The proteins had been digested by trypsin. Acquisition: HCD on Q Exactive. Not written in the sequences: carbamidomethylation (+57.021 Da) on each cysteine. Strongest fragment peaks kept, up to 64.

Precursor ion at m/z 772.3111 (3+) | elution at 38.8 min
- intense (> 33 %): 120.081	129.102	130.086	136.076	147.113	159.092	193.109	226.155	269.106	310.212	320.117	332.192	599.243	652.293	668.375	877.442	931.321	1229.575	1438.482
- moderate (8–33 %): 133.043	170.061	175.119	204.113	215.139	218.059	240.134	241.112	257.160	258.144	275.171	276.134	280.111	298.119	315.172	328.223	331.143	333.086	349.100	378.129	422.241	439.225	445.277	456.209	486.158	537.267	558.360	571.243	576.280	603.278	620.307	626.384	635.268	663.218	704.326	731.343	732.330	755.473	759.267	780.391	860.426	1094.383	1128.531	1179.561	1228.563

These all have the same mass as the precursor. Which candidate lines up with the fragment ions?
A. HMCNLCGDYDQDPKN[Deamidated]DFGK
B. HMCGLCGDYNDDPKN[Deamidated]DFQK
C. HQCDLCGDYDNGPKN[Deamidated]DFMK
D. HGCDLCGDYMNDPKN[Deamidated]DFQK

Answer: B

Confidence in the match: almost certain
Labelled peaks: 120.081: imm F, 129.102: y(1)-H2O, 130.086: y(1)-NH3, 133.043: imm C(cam), 136.076: imm Y, 147.113: y(1), 218.059: int CG, 226.155: int PK, 241.112: a(2), 257.160: y(2)-H2O, 258.144: y(2)-NH3, 269.106: b(2), 275.171: y(2), 276.134: int FQ, 331.143: int CGL, 333.086: int CGD, 349.100: int MCG, 378.129: int N[Deamidated]DF, 422.241: y(3), 439.225: y(7) 2+, 456.209: int DDPK, 486.158: b(4), 537.267: y(4), 599.243: b(5), 603.278: int PKN[Deamidated]DF, 635.268: y(5)-NH3, 652.293: y(5), 759.267: b(6), 780.391: y(6), 877.442: y(7), 931.321: b(8), 1094.383: b(9), 1438.482: b(12)